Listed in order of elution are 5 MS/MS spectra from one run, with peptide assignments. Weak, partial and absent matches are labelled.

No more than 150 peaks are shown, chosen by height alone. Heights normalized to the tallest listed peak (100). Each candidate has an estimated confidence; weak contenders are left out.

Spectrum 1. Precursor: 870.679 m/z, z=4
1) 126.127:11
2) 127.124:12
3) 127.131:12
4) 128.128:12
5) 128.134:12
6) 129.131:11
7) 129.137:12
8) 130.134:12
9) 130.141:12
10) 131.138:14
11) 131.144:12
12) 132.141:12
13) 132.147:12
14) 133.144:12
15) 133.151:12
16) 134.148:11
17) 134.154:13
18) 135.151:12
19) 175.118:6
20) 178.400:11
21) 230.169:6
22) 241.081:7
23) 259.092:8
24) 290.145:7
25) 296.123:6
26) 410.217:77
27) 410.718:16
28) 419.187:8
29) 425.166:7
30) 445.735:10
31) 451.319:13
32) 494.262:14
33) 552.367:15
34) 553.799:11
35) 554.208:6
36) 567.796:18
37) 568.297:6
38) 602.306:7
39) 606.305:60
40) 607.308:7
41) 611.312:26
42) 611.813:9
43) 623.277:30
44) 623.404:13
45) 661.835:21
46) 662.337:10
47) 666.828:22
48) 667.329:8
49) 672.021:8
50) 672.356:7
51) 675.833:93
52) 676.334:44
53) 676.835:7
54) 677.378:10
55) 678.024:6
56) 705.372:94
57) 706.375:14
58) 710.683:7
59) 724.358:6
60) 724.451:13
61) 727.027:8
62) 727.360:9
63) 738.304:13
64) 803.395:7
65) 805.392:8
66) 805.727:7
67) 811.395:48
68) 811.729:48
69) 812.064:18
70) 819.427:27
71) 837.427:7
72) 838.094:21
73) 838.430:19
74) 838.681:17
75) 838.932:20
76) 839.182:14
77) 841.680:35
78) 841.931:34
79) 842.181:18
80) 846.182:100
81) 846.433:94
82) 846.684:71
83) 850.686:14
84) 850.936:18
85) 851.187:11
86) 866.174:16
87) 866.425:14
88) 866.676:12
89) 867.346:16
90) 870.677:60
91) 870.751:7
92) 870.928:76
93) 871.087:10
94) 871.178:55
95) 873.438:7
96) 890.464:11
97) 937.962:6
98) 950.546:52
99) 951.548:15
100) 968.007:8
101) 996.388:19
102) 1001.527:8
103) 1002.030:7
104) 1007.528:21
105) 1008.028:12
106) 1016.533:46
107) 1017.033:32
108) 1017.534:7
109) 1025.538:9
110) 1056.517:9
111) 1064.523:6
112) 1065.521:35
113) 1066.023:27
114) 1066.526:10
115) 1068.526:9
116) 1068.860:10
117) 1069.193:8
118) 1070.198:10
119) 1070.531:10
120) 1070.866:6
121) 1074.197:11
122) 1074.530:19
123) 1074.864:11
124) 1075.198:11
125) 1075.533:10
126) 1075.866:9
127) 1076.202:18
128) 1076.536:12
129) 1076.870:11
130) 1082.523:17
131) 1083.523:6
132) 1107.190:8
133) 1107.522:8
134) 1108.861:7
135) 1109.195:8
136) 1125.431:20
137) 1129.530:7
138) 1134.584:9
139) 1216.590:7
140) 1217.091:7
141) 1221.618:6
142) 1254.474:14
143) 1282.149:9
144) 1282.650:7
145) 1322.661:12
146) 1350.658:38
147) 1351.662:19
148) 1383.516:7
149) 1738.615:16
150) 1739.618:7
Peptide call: [TMTpro]-RGEGDAPFSEPGTTSTQRPSS[Phospho]PETATK[TMTpro]
Confidence: 75%
Other candidates: [TMTpro]-RGEGDAPFSEPGTTSTQRPS[Phospho]SPETATK[TMTpro], probability 20%
From protein: Serine/arginine repetitive matrix protein 2 (SRRM2, Q9UQ35)
Identified fragments for the first candidate:
451.319  y1
552.367  y2
623.404  y3
724.451  y4
950.546  y6
937.962  y14^2+
1065.521  y17^2+
710.683  y17^3+
819.427  b5
410.217  b5^2+
890.464  b6
445.735  b6^2+
494.262  b7^2+
1134.584  b8
567.796  b8^2+
1221.618  b9
611.312  b9^2+
1350.658  b10
675.833  b10^2+
724.358  b11^2+
803.395  b13^2+
727.027  b18^3+
553.799  y8-H3PO4^2+
968.007  y16-H3PO4^2+
1016.533  y17-H3PO4^2+
1056.517  y17-H2O^2+
1282.149  y22-H3PO4^2+
873.438  b6-NH3
602.306  b9-H2O^2+
666.828  b10-H2O^2+
1216.590  b21-H3PO4^2+
1322.661  a10
846.182  precursor-H3PO4^4+
866.174  precursor-H2O^4+
866.425  precursor-NH3^4+
870.677  precursor^4+
126.127  tag reporter
127.124  tag reporter
127.131  tag reporter
128.128  tag reporter
128.134  tag reporter
129.131  tag reporter
129.137  tag reporter
130.134  tag reporter
130.141  tag reporter
131.138  tag reporter
131.144  tag reporter
132.141  tag reporter
132.147  tag reporter
133.144  tag reporter
133.151  tag reporter
134.148  tag reporter
134.154  tag reporter
135.151  tag reporter
410.718  b5^2+ iso1
568.297  b8^2+ iso1
611.813  b9^2+ iso1
667.329  b10-H2O^2+ iso1
676.334  b10^2+ iso1
676.835  b10^2+ iso2
727.360  b18^3+ iso1
846.433  precursor-H3PO4^4+ iso1
846.684  precursor-H3PO4^4+ iso2
866.676  precursor-NH3^4+ iso1
870.928  precursor^4+ iso1
871.178  precursor^4+ iso2
951.548  y6 iso1
1017.033  y17-H3PO4^2+ iso1
1017.534  y17-H3PO4^2+ iso2
1066.023  y17^2+ iso1
1066.526  y17^2+ iso2
1217.091  b21-H3PO4^2+ iso1
1282.650  y22-H3PO4^2+ iso1
1351.662  b10 iso1

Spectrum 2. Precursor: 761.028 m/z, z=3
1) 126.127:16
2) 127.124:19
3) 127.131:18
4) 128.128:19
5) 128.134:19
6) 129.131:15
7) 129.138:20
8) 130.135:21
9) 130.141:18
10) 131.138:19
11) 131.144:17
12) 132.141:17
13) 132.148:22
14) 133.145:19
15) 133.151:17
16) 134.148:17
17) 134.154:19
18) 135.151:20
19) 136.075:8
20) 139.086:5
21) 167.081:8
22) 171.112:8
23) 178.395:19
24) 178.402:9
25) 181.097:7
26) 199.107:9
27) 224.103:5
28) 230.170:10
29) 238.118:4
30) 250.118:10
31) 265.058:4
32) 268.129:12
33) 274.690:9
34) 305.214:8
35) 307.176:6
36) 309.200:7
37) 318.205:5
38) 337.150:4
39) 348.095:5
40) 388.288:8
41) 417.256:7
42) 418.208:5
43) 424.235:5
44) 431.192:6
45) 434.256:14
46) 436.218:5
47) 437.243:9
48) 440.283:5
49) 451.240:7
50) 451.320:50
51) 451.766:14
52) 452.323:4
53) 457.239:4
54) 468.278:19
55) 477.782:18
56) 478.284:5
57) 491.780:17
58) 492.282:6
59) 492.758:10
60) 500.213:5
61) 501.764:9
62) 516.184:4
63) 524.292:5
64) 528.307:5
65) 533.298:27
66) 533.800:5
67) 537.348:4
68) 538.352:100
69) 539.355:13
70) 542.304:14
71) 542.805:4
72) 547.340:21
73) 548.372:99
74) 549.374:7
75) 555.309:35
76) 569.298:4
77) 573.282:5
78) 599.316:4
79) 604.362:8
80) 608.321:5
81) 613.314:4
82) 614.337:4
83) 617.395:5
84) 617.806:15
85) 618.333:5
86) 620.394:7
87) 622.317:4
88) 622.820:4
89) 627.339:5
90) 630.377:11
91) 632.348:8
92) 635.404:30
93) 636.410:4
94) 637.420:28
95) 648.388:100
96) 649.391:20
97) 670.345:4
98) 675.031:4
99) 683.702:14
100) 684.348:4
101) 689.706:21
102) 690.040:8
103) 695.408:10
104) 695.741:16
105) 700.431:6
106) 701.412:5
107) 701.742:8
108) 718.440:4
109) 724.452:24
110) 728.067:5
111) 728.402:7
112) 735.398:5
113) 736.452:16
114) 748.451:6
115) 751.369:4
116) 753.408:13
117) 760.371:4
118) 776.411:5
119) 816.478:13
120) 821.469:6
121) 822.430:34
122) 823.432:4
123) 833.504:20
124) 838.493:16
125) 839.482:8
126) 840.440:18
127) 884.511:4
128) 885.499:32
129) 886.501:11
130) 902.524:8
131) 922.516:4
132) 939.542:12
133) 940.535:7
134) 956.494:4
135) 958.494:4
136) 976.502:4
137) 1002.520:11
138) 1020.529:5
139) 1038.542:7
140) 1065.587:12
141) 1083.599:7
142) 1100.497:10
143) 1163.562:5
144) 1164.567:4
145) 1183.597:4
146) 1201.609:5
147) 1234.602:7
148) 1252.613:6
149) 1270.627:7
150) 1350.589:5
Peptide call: [TMTpro]-YSPTS[Phospho]PTYS[Phospho]PTSPK[TMTpro]
Confidence: 90%
Other candidates: [TMTpro]-YSPTSPT[Phospho]YS[Phospho]PTSPK[TMTpro], probability 10%
Chemical formula: C84[13C]14H153N17[15N]4O36P2; Intensity explained: 46%; From protein: DNA-directed RNA polymerase II subunit RPB1 (POLR2A, P24928); Order taken from the database: P3-T4, S5-T7, Y8-S9
Identified fragments for the first candidate:
451.320  y1
548.372  y2
274.690  y2^2+
635.404  y3
318.205  y3^2+
736.452  y4
833.504  y5
417.256  y5^2+
1163.562  y7
468.278  b1
555.309  b2
753.408  b4
617.395  y3-H2O
309.200  y3-H2O^2+
718.440  y4-H2O
816.478  y5-NH3
902.524  y6-H3PO4
451.766  y6-H3PO4^2+
1065.587  y7-H3PO4
533.298  y7-H3PO4^2+
573.282  y7-H2O^2+
632.348  y9-H3PO4^2+
735.398  b4-H2O
822.430  b5-H3PO4
1020.529  b7-H3PO4
1100.497  b7-H2O
1183.597  b8-H3PO4
1350.589  b9-H3PO4
440.283  a1
136.075  imm Y
305.214  intact tag
126.127  tag reporter
127.124  tag reporter
127.131  tag reporter
128.128  tag reporter
128.134  tag reporter
129.131  tag reporter
129.138  tag reporter
130.135  tag reporter
130.141  tag reporter
131.138  tag reporter
131.144  tag reporter
132.141  tag reporter
132.148  tag reporter
133.145  tag reporter
133.151  tag reporter
134.148  tag reporter
134.154  tag reporter
135.151  tag reporter
452.323  y1 iso1
533.800  y7-H3PO4^2+ iso1
549.374  y2 iso1
636.410  y3 iso1
823.432  b5-H3PO4 iso1
1164.567  y7 iso1

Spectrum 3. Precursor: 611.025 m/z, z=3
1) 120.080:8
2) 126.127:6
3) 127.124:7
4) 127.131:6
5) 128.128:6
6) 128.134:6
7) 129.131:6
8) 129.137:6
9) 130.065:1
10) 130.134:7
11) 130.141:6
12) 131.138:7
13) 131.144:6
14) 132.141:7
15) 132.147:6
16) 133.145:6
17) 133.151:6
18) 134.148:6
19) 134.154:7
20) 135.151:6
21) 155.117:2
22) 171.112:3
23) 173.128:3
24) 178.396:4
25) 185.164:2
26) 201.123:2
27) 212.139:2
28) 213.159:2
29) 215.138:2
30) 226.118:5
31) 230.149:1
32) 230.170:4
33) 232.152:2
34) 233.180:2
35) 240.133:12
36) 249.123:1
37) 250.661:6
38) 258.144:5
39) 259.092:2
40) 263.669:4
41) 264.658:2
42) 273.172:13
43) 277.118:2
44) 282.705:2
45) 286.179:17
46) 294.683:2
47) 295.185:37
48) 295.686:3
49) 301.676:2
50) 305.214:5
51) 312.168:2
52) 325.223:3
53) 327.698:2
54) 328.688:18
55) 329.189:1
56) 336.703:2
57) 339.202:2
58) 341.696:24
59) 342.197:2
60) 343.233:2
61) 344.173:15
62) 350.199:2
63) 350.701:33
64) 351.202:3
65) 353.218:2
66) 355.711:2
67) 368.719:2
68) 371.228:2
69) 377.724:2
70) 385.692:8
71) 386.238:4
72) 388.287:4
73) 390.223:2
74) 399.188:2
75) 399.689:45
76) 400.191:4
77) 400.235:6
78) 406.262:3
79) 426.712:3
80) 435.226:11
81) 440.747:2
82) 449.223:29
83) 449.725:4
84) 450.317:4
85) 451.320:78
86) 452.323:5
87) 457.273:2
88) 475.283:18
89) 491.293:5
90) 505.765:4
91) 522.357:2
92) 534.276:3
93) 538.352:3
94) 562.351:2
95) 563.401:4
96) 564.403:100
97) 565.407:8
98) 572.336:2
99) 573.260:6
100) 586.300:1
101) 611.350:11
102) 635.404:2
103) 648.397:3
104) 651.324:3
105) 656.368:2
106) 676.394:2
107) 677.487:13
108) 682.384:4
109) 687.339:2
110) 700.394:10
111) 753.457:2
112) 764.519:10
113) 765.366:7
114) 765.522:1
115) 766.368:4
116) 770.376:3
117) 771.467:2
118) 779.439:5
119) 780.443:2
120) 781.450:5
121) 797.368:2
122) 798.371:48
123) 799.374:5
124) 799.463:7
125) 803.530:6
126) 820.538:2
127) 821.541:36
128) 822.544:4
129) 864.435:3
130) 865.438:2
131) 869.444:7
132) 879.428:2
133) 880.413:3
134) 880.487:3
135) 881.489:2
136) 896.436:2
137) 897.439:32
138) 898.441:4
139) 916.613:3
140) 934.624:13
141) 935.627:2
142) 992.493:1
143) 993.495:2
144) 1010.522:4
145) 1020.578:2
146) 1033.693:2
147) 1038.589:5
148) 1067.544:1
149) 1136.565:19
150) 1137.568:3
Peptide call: [TMTpro]-TS[Phospho]PQVLGSILK[TMTpro]
Confidence: 98%
Chemical formula: C67[13C]14H142N15[15N]4O25P; Intensity explained: 57%; From protein: FMR1-interacting protein NUFIP2 (NUFIP2, Q7Z417); Order taken from the database: P3-Q4
Identified fragments:
451.320  y1
564.403  y2
282.705  y2^2+
677.487  y3
764.519  y4
821.541  y5
934.624  y6
1033.693  y7
406.262  b1
573.260  b2
798.371  b4
897.439  b5
1010.522  b6
1067.544  b7
803.530  y5-H2O
916.613  y6-H2O
475.283  b2-H3PO4
572.336  b3-H3PO4
700.394  b4-H3PO4
799.463  b5-H3PO4
879.428  b5-H2O
880.413  b5-NH3
993.495  b6-NH3
1136.565  b8-H2O
770.376  a4
869.444  a5
171.112  int(LG)
173.128  int(SI-CO)
185.164  int(VL-CO)
201.123  int(SI)
213.159  int(VL)
226.118  int(PQ)
240.133  int(LGS-H2O)
258.144  int(LGS)
371.228  int(LGSI)
305.214  intact tag
126.127  tag reporter
127.124  tag reporter
127.131  tag reporter
128.128  tag reporter
128.134  tag reporter
129.131  tag reporter
129.137  tag reporter
130.134  tag reporter
130.141  tag reporter
131.138  tag reporter
131.144  tag reporter
132.141  tag reporter
132.147  tag reporter
133.145  tag reporter
133.151  tag reporter
134.148  tag reporter
134.154  tag reporter
135.151  tag reporter
452.323  y1 iso1
565.407  y2 iso1
765.522  y4 iso1
799.374  b4 iso1
822.544  y5 iso1
898.441  b5 iso1
935.627  y6 iso1
1137.568  b8-H2O iso1

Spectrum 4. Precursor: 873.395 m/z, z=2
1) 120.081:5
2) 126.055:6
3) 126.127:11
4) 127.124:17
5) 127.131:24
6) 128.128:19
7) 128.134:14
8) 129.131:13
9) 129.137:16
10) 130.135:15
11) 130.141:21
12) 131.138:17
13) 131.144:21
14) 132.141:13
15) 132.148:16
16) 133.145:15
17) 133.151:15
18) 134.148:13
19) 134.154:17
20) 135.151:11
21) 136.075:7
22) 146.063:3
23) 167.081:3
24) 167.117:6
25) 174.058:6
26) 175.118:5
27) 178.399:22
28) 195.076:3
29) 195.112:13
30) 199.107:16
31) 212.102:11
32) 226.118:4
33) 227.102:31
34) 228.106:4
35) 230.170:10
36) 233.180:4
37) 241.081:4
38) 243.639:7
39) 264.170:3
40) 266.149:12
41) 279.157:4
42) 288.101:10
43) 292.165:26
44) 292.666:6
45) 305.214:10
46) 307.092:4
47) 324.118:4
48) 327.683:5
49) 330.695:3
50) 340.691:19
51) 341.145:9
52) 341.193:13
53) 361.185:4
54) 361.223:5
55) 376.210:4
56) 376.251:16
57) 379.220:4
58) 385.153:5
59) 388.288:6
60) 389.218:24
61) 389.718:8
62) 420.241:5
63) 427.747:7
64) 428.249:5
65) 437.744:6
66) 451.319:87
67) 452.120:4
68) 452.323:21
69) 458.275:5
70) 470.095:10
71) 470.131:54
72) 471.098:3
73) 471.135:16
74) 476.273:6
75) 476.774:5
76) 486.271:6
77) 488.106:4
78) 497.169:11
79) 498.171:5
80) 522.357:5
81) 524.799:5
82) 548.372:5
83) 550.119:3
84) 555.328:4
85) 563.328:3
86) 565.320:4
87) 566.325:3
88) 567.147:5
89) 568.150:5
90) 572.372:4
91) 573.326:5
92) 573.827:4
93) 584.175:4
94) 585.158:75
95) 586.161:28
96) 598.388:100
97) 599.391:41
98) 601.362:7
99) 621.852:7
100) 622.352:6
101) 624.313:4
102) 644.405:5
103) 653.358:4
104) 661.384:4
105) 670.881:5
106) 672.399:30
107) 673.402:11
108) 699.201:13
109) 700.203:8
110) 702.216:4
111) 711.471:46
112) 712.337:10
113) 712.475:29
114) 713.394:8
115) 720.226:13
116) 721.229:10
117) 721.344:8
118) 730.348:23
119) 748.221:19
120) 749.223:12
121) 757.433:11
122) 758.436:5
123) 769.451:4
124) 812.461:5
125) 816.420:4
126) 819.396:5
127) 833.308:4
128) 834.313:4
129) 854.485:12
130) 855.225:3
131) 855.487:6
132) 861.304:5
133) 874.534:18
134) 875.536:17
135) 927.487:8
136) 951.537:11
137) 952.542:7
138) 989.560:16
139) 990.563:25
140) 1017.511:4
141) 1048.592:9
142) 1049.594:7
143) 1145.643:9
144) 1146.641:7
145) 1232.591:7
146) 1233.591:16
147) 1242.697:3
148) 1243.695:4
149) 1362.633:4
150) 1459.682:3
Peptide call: [Acetyl]-MNPEY[Phospho]DYLFK[TMTpro]
Confidence: 99%
Chemical formula: C72[13C]7H114N13[15N]2O25PS; Intensity explained: 54%; Order taken from the database: D6-Y7
Identified fragments:
451.319  y1
598.388  y2
711.471  y3
989.560  y5
1232.591  y6
174.058  b1
288.101  b2
385.153  b3
497.169  b4-NH3
855.225  b6-NH3
146.063  a1
341.145  int(NPE)
452.120  int(PEY[Phospho]-H2O)
470.095  int(EY[Phospho]D-H2O)
470.131  int(PEY[Phospho])
488.106  int(EY[Phospho]D)
584.175  int(NPEY[Phospho])
585.158  int(PEY[Phospho]D)
748.221  int(PEY[Phospho]DY)
861.304  int(PEY[Phospho]DYL)
120.081  imm F
136.075  imm Y
305.214  intact tag
126.127  tag reporter
127.124  tag reporter
127.131  tag reporter
128.128  tag reporter
128.134  tag reporter
129.131  tag reporter
129.137  tag reporter
130.135  tag reporter
130.141  tag reporter
131.138  tag reporter
131.144  tag reporter
132.141  tag reporter
132.148  tag reporter
133.145  tag reporter
133.151  tag reporter
134.148  tag reporter
134.154  tag reporter
135.151  tag reporter
452.323  y1 iso1
471.098  int(EY[Phospho]D-H2O) iso1
471.135  int(PEY[Phospho]) iso1
498.171  b4-NH3 iso1
586.161  int(PEY[Phospho]D) iso1
599.391  y2 iso1
712.475  y3 iso1
749.223  int(PEY[Phospho]DY) iso1

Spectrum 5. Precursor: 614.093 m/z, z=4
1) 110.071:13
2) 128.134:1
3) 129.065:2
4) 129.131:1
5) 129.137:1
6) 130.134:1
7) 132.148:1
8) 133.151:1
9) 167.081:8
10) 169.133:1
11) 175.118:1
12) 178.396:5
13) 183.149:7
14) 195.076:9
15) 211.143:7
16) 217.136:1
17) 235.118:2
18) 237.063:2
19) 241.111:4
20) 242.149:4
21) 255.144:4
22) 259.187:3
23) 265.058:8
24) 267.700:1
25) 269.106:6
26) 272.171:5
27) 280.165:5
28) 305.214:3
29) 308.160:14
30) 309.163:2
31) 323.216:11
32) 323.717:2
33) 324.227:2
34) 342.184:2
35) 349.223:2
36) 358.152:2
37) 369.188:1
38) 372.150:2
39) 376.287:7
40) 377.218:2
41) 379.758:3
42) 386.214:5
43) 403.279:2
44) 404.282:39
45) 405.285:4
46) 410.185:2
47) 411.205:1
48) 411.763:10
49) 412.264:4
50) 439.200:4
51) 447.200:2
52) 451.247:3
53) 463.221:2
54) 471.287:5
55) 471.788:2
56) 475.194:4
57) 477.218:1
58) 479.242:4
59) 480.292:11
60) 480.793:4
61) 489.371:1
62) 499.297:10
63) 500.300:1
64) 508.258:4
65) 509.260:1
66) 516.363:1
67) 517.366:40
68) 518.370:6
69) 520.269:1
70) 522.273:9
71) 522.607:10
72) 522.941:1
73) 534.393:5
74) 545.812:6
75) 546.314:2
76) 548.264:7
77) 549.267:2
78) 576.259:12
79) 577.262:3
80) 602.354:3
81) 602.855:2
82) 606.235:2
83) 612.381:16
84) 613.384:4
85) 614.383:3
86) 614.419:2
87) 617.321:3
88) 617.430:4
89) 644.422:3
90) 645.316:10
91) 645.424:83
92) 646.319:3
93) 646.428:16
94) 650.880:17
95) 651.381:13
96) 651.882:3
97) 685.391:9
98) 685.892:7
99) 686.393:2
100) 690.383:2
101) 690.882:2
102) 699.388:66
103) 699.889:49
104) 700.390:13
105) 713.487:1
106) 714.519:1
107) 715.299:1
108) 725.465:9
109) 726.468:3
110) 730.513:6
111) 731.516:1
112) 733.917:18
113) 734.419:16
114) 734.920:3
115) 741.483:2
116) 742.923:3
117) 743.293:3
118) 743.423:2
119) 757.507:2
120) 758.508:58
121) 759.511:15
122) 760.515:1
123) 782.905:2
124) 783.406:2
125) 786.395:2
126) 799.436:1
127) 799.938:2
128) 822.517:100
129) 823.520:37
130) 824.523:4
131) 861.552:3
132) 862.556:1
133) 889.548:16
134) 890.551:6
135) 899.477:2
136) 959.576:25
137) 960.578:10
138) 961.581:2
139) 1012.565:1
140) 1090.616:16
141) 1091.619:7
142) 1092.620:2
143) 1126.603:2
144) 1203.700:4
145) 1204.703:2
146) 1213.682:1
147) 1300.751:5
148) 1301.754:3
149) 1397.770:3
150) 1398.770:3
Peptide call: [TMTpro]-VIQLMPS[Phospho]PIMHPLILNPR
Confidence: 99%
Chemical formula: C103[13C]7H187N26[15N]2O28PS2; Intensity explained: 73%; From protein: Transcription factor ETV6 (ETV6, P41212); Order taken from the database: P6-S7
Identified fragments:
175.118  y1
272.171  y2
386.214  y3
499.297  y4
612.381  y5
725.465  y6
822.517  y7
411.763  y7^2+
959.576  y8
480.292  y8^2+
1090.616  y9
545.812  y9^2+
1203.700  y10
602.354  y10^2+
1300.751  y11
650.880  y11^2+
782.905  y13^2+
522.273  y13^3+
404.282  b1
517.366  b2
645.424  b3
758.508  b4
889.548  b5
255.144  y2-NH3
369.188  y3-NH3
685.391  y12-H3PO4^2+
733.917  y13-H3PO4^2+
799.436  y14-H3PO4^2+
741.483  b4-NH3
376.287  a1
489.371  a2
617.430  a3
730.513  a4
861.552  a5
183.149  int(PI-CO)
211.143  int(PI)
235.118  int(HP)
237.063  int(PS[Phospho]-CO)
241.111  int(MH-CO)
242.149  int(IQ)
265.058  int(PS[Phospho])
269.106  int(MH)
324.227  int(PLI)
342.184  int(LMP)
475.194  int(PS[Phospho]PI)
479.242  int(PIMH)
606.235  int(PS[Phospho]PIM)
743.293  int(PS[Phospho]PIMH)
110.071  imm H
305.214  intact tag
128.134  tag reporter
129.131  tag reporter
129.137  tag reporter
130.134  tag reporter
132.148  tag reporter
133.151  tag reporter
405.285  b1 iso1
412.264  y7^2+ iso1
480.793  y8^2+ iso1
500.300  y4 iso1
518.370  b2 iso1
522.607  y13^3+ iso1
522.941  y13^3+ iso2
546.314  y9^2+ iso1
602.855  y10^2+ iso1
613.384  y5 iso1
614.383  y5 iso2
646.428  b3 iso1
651.381  y11^2+ iso1
651.882  y11^2+ iso2
685.892  y12-H3PO4^2+ iso1
686.393  y12-H3PO4^2+ iso2
726.468  y6 iso1
731.516  a4 iso1
734.419  y13-H3PO4^2+ iso1
734.920  y13-H3PO4^2+ iso2
759.511  b4 iso1
760.515  b4 iso2
783.406  y13^2+ iso1
799.938  y14-H3PO4^2+ iso1
823.520  y7 iso1
824.523  y7 iso2
862.556  a5 iso1
890.551  b5 iso1
960.578  y8 iso1
961.581  y8 iso2
1091.619  y9 iso1
1092.620  y9 iso2
1204.703  y10 iso1
1301.754  y11 iso1

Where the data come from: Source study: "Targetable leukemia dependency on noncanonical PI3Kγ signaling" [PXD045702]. The sample was obtained from Homo sapiens. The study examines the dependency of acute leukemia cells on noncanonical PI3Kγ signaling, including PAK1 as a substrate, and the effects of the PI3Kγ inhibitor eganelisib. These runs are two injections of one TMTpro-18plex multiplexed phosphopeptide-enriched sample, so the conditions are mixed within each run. Experimental condition: extract: phosphopeptide enrichment (Fe-NTA). enzyme=trypsin. MS instrument: Orbitrap Fusion Lumos | fragmentation: HCD.